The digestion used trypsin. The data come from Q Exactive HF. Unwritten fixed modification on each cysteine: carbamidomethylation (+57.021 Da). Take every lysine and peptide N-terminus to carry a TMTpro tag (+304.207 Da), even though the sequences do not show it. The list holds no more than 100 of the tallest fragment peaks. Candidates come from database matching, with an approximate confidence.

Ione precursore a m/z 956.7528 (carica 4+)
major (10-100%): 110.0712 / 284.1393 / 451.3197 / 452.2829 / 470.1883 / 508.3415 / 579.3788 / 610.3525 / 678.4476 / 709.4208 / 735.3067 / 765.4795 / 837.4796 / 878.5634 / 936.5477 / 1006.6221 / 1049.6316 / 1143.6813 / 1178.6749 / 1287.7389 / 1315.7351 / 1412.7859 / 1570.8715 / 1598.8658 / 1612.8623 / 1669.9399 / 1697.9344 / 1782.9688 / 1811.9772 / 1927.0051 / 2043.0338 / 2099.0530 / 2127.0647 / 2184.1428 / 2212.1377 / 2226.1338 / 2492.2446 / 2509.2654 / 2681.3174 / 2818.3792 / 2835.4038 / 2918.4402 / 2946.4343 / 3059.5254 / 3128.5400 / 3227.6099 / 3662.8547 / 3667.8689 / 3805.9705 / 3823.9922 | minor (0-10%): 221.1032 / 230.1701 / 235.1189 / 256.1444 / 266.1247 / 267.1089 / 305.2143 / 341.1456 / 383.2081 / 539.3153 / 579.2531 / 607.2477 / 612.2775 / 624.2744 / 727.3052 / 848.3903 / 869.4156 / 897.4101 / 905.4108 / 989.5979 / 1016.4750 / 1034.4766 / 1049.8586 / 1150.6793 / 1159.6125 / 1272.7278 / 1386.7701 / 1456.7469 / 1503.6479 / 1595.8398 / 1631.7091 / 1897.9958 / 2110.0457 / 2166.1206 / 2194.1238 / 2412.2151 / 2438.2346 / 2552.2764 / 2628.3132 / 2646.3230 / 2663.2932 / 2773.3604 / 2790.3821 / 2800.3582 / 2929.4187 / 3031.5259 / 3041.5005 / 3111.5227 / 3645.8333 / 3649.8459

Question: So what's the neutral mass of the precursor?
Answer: Take the m/z, subtract 1.00728, multiply what remains by 4, and you get 3822.982 Da.

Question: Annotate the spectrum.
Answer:
| m/z | ion |
|---|---|
| 451.32 | y1 |
| 508.34 | y2 |
| 579.38 | y3 |
| 678.45 | y4 |
| 765.48 | y5 |
| 878.56 | y6 |
| 1006.62 | y7 |
| 1143.68 | y8 |
| 1272.73 | y9 |
| 1386.77 | y10 |
| 1612.86 | y12 |
| 1782.97 | y14 |
| 1898.00 | y15 |
| 2127.06 | y17 |
| 2226.13 | y18 |
| 2412.22 | y19 |
| 2509.27 | y20 |
| 2646.32 | y21 |
| 452.28 | b1 |
| 539.32 | b2 |
| 610.35 | b3 |
| 709.42 | b4 |
| 837.48 | b5 |
| 936.55 | b6 |
| 1049.63 | b7 |
| 1178.67 | b8 |
| 1315.74 | b9 |
| 1412.79 | b10 |
| 1598.87 | b11 |
| 1697.93 | b12 |
| 1811.98 | b13 |
| 1927.01 | b14 |
| 2099.05 | b16 |
| 2212.14 | b17 |
| 2438.23 | b19 |
| 2552.28 | b20 |
| 2681.32 | b21 |
| 2818.38 | b22 |
| 2946.43 | b23 |
| 3059.53 | b24 |
| 989.60 | y7-NH3 |
| 1595.84 | y12-NH3 |
| 2110.05 | y17-NH3 |
| 2492.24 | y20-NH3 |
| 2628.31 | y21-H2O |
| 2194.12 | b17-H2O |
| 2663.29 | b21-H2O |
| 2800.36 | b22-H2O |
| 2929.42 | b23-NH3 |
| 3041.50 | b24-H2O |
| 3128.54 | b25-H2O |
| 3227.61 | b26-H2O |
| 1150.68 | a8 |
| 1287.74 | a9 |
| 1570.87 | a11 |
| 1669.94 | a12 |
| 2184.14 | a17 |
| 2790.38 | a22 |
| 2918.44 | a23 |
| 3031.53 | a24 |
| 3823.99 | precursor |
| 235.12 | HP internal |
| 256.14 | PW-CO internal |
| 266.12 | HQ internal |
| 267.11 | EH internal |
| 284.14 | PW internal |
| 341.15 | PEN internal |
| 383.21 | PWV internal |
| 470.19 | PENE internal |
| 607.25 | PENEH internal |
| 612.28 | PWVND internal |
| 727.31 | PWVNDD internal |
| 735.31 | PENEHQ internal |
| 110.07 | immonium H |
| 305.21 | whole tag |

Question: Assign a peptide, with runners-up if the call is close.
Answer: FSAVQVLEHPWVNDDGLPENEHQLSVAGK (confidence 0.99)

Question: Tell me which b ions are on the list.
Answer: b1, b2, b3, b4, b5, b6, b7, b8, b9, b10, b11, b12, b13, b14, b16, b17, b19, b20, b21, b22, b23 and b24.

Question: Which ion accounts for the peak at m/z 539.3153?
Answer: For m/z 539.3153, the assignment is b2: the first 2 residues (FS), charge 1+.

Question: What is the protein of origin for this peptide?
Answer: Serine/threonine-protein kinase DCLK1 (Dclk1, O08875), residues 329 to 357; it is shared, with other genes numbering 1.

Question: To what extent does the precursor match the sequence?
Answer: By calculation the m/z is 956.7529, which means an error of -0.1 ppm.